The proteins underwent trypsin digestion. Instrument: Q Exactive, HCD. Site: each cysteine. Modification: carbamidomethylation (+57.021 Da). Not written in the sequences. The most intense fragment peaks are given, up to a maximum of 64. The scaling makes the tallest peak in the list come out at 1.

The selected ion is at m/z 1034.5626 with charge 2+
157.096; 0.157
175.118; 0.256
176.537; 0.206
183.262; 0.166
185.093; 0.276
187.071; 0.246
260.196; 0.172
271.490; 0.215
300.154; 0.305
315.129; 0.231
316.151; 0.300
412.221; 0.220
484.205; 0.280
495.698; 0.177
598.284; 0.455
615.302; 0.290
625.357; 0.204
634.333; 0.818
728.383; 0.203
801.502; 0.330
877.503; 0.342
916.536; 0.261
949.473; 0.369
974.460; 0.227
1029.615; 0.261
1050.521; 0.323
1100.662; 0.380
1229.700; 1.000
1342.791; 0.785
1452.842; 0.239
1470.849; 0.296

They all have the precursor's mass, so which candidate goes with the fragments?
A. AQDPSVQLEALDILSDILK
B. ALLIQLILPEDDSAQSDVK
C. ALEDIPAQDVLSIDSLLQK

A, which is AQDPSVQLEALDILSDILK.

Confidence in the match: 0.99
Peak identities: 157.096 = internal-PS-28; 185.093 = internal-PS; 260.196 = y(2); 300.154 = internal-ALD; 315.129 = b(3); 316.151 = internal-LSD; 412.221 = internal-PSVQ; 598.284 = b(6); 801.502 = y(7); 877.503 = y(16)(2+); 916.536 = y(8); 1029.615 = y(9); 1100.662 = y(10); 1229.700 = y(11); 1342.791 = y(12); 1452.842 = y(13)-18; 1470.849 = y(13)